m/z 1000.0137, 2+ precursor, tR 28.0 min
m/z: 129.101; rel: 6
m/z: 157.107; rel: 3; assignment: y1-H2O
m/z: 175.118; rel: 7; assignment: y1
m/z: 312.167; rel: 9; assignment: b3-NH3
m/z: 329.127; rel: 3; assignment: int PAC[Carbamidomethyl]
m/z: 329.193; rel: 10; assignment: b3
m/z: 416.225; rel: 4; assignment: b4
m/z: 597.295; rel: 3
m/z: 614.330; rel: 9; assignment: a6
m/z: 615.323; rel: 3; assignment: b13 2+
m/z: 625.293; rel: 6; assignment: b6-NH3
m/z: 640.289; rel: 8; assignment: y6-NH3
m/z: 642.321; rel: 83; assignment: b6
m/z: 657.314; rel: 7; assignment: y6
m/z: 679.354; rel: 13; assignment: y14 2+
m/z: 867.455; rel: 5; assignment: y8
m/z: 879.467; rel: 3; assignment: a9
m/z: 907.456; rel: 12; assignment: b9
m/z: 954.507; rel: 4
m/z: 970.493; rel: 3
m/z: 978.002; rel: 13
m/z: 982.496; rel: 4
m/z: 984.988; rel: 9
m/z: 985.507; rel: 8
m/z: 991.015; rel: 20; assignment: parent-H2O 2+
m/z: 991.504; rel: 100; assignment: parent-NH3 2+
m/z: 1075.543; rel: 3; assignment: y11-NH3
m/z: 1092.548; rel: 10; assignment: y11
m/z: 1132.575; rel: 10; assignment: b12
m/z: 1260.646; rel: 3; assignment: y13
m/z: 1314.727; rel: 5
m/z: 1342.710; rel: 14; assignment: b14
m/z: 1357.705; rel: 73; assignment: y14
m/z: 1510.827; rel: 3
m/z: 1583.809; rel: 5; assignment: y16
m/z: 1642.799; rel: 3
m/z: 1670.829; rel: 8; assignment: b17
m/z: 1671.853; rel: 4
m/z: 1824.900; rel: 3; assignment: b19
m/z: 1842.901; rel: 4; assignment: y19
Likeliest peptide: RTASPEPPAPGAPLPAC[Carbamidomethyl]PGR
Probability: 0.99
Other candidates: nothing close
Mods: carbamidomethylation on C17
Calculated monoisotopic mass: 1998.0105 Da
Precursor error: +1.2 ppm
Bond coverage: 11 of 19
Observed mass: 1998.013 Da
Order not fixed by the main ion series: T2-A3, P5-E6, P8-A9, P10-A12, P15-C17, P18-G19

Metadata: Sample conditions: run type: standard. The spectra were recorded with HCD fragmentation. Source: synthetic peptides.